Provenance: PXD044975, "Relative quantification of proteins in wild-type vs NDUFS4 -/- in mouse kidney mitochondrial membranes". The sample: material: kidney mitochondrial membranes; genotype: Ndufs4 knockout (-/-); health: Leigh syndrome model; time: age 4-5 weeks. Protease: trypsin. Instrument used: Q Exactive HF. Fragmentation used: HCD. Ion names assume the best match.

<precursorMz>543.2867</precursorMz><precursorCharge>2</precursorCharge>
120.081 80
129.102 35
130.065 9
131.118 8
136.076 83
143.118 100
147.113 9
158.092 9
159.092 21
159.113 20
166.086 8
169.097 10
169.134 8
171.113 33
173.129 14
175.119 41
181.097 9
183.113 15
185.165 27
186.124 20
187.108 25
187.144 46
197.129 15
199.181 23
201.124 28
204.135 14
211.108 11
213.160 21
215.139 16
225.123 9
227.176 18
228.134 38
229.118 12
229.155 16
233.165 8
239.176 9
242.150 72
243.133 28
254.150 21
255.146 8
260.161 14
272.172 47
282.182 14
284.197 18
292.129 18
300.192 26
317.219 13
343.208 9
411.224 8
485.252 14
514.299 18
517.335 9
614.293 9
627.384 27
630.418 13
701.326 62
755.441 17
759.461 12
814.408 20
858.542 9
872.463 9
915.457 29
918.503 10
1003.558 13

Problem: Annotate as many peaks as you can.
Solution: 175.119 y1, 485.252 y3, 614.293 y4, 701.326 y5, 814.408 y6, 915.457 y7, 171.113 b2, 158.092 y1-NH3, 254.150 b3-H2O, 143.118 a2, 120.081 immonium F, 136.076 immonium Y

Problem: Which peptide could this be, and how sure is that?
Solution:
* GITLSEYFR	0.99

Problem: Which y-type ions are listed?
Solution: y1, y3, y4, y5, y6 and y7.

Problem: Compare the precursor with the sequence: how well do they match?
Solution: With a calculated m/z of 543.2849, the error comes to +3.3 ppm.

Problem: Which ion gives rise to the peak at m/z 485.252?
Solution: You are looking at y3 at m/z 485.252, which corresponds to the last 3 residues (YFR), charge 1+.

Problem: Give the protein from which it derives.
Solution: V-type proton ATPase catalytic subunit A (Atp6v1a, P50516), residues 330 to 338.